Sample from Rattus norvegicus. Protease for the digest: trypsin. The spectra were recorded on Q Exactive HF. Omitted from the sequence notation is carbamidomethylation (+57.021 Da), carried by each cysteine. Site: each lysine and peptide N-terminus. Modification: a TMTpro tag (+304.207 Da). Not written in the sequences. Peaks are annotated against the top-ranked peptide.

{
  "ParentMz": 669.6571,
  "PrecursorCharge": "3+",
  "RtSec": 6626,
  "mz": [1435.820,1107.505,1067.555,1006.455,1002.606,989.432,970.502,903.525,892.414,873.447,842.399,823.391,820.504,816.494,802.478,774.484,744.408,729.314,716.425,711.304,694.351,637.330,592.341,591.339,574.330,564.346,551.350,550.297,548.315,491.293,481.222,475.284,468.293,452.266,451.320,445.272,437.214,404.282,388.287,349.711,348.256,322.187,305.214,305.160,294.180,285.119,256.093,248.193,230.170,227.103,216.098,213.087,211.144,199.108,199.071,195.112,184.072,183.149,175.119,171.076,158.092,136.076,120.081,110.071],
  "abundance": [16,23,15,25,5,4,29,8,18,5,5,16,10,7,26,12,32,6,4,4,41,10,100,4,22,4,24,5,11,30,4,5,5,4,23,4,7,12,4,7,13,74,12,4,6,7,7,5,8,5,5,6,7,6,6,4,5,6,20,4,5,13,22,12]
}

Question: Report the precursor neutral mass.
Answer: 2005.949 Da, i.e. (m/z − 1.00728) × 3.

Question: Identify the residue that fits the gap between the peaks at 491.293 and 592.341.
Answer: Delta = 101.048; match: threonine (T) (residue mass 101.048).

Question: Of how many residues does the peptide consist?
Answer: Length: 14 residues.

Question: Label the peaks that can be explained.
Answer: y1 +R at 175.119 | y2 +F at 322.187 | y3 +D at 437.214 | y4 +L at 550.297 | y5 +S at 637.330 | y6 +G at 694.351 | y7 +E at 823.391 | b1 +W at 491.293 | b2 +T at 592.341 | b4 +PL at 802.478 | b5 +T at 903.525 | y1-NH3 at 158.092 | y2-NH3 at 305.160 | y8-H3PO4 at 892.414 | y9-H3PO4 at 1006.455 | y10-H3PO4 at 1107.505 | b2-H2O at 574.330 | a2 at 564.346 | a4 at 774.484 | int(PL-CO) at 183.149 | int(TP) at 199.108 | int(PL) at 211.144 | int(TN) at 216.098 | Imm-F at 120.081 | tag ion at 305.214

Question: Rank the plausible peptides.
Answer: WTPLTNS(+79.97)EGSLDFR, near certain